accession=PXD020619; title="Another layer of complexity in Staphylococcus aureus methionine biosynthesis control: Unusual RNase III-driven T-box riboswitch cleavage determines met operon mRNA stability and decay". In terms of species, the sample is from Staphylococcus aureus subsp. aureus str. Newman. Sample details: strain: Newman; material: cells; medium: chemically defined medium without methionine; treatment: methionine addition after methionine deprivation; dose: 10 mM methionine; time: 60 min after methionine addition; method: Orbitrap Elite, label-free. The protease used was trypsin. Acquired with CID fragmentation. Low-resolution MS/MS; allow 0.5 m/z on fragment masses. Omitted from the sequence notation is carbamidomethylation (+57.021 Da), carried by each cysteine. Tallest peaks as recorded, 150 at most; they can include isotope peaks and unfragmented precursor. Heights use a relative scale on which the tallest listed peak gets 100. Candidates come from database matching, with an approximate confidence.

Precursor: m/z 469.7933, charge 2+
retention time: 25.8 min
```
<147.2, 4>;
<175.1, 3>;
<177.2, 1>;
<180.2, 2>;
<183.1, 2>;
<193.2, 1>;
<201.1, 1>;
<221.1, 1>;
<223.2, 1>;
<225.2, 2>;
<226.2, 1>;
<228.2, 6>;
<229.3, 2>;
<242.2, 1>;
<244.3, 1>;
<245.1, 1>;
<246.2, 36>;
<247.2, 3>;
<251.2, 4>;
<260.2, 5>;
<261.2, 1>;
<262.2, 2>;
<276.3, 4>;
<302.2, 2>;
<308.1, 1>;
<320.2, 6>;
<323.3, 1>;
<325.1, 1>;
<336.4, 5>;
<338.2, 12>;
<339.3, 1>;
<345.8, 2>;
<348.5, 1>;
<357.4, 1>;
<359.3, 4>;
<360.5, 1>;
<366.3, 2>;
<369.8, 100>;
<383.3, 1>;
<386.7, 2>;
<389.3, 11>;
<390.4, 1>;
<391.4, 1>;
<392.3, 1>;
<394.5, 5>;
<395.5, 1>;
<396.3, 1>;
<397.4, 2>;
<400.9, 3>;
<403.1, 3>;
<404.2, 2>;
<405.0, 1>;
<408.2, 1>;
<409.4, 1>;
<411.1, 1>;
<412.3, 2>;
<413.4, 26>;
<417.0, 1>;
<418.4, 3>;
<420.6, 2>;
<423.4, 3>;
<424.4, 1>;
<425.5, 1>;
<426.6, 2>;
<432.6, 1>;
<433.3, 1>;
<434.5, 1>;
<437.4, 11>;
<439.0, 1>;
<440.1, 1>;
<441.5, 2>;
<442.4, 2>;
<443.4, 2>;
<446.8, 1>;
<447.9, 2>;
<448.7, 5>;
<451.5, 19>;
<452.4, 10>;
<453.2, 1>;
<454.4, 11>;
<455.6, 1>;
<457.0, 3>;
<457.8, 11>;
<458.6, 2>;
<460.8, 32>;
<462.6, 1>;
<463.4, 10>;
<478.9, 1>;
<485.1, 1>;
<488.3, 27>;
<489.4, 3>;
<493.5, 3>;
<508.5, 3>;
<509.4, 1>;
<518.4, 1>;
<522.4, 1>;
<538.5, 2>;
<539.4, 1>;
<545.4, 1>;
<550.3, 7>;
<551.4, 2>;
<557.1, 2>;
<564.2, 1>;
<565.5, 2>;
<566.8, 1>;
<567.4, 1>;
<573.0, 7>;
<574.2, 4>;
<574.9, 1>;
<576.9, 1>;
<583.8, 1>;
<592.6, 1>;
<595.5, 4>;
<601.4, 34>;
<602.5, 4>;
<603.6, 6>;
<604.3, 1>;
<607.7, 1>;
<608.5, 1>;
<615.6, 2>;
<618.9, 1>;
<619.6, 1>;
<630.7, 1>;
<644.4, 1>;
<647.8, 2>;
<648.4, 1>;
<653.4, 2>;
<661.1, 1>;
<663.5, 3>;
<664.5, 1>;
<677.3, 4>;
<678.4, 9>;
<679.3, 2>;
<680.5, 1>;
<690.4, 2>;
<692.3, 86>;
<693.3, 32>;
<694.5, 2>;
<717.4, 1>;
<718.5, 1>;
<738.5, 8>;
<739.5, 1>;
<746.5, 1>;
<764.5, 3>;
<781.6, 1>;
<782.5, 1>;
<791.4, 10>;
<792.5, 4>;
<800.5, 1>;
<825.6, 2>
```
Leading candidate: ISHLVLTR
ID confidence: possible
Alternative assignments: ISHIVLTR [possible]
The I/L forms fit the peaks equally well.
Neutral mass: 937.572 Da
Matched peaks, assuming the first:
  369.8 y6++
  601.4 y5
  460.8 precursor-H2O++
  488.3 y4
  413.4 y7++
  338.2 b3
  389.3 y3
  738.5 y6
  550.3 b5
  320.2 b3-H2O
  602.5 y5 iso1
  276.3 y2
  175.1 y1
  489.4 y4 iso1
  663.5 b6
  764.5 b7
  551.4 b5 iso1
  390.4 y3 iso1
  739.5 y6 iso1
  664.5 b6 iso1